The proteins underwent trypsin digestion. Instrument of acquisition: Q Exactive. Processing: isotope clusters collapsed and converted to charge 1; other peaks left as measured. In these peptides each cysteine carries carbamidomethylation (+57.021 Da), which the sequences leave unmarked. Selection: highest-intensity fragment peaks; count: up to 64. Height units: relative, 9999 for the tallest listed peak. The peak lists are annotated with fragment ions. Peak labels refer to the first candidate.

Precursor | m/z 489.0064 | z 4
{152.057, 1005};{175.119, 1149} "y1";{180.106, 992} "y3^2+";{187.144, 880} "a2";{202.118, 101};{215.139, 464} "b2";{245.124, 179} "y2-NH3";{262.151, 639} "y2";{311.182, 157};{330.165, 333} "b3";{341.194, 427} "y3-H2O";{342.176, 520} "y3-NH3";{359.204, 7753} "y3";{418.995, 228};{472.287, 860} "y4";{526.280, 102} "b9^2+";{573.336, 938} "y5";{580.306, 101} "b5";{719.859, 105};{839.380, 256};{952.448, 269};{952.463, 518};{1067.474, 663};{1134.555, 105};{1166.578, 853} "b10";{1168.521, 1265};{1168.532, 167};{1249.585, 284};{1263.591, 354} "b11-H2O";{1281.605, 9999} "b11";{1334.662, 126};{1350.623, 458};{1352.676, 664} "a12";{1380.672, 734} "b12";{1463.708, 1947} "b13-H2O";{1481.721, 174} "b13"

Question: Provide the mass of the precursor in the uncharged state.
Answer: The expression (m/z − 1.00728) × 4 evaluates to 1951.996 Da.

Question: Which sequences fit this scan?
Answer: ITDLHRESVDDVTIPSR - 0.99

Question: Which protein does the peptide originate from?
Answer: Isoleucine--tRNA ligase, cytoplasmic (iars-1, Q21926), residues 496 to 512.